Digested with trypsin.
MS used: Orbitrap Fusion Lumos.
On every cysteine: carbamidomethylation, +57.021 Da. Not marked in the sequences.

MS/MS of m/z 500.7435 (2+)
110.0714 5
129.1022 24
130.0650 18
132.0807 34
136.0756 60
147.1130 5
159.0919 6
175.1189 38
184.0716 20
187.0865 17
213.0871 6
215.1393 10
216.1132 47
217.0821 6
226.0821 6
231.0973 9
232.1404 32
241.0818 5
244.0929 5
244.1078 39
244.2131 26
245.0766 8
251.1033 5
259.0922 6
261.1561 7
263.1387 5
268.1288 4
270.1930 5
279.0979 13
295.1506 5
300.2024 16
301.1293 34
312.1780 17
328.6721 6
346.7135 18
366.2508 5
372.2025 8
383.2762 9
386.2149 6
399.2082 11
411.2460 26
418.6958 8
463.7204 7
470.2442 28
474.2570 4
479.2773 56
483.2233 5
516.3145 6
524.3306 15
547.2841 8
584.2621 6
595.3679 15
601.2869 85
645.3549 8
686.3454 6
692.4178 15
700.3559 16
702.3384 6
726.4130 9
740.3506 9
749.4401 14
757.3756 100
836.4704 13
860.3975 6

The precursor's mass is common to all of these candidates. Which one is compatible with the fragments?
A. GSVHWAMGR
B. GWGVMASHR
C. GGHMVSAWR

Candidate B, GWGVMASHR.

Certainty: confident, 99%
Marked peaks:
* 110.0714 = imm H
* 159.0919 = imm W
* 175.1189 = y1
* 216.1132 = a2
* 244.1078 = b2
* 295.1506 = y2-NH3
* 301.1293 = b3
* 312.1780 = y2
* 399.2082 = y3
* 463.7204 = y8-NH3++
* 470.2442 = y4
* 584.2621 = b6-H2O
* 601.2869 = y5
* 700.3559 = y6
* 740.3506 = y7-NH3
* 757.3756 = y7
Probable co-eluting peptide: EEYDESGPAIVHR, charge 3, m/z 501.24; its peaks: b2 259.0922, y3 411.2460, y4 524.3306, y5 595.3679, y6 692.4178, y7 749.4401, y8 836.4704